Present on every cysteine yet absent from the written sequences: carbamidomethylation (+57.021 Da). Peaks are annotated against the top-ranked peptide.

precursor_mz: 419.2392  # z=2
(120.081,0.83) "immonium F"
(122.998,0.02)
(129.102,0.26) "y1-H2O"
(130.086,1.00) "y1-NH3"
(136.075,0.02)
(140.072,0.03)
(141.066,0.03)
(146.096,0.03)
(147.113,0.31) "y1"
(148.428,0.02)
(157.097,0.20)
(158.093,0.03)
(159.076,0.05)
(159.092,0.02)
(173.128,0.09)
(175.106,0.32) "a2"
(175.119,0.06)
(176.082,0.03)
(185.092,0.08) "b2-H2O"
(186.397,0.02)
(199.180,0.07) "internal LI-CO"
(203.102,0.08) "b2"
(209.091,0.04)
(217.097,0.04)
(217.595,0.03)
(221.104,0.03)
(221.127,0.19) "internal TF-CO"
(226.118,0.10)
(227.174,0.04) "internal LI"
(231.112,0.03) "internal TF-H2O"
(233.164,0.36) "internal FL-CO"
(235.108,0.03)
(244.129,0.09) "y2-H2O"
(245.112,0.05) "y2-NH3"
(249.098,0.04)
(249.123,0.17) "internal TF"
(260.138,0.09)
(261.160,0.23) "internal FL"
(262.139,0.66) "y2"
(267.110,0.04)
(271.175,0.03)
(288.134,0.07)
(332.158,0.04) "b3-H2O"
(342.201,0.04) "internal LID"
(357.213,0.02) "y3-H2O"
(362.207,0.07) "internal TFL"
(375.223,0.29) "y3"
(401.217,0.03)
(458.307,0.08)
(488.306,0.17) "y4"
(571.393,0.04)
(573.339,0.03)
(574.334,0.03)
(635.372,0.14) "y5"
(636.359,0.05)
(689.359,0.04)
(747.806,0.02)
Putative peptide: TTFLIDK
How sure: 0.99
Theoretical neutral mass: 836.4644 Da; Protein match: thioredoxin-dependent peroxiredoxin (bcp, B4EY80); Organism: Proteus mirabilis; Precursor neutral mass: 836.464 Da

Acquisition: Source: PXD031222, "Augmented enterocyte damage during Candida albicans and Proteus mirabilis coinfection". Species in the dataset: Candida albicans and Proteus mirabilis HI4320. The peptides come from proteins digested with trypsin. Measurements were performed with Q Exactive HF as the instrument.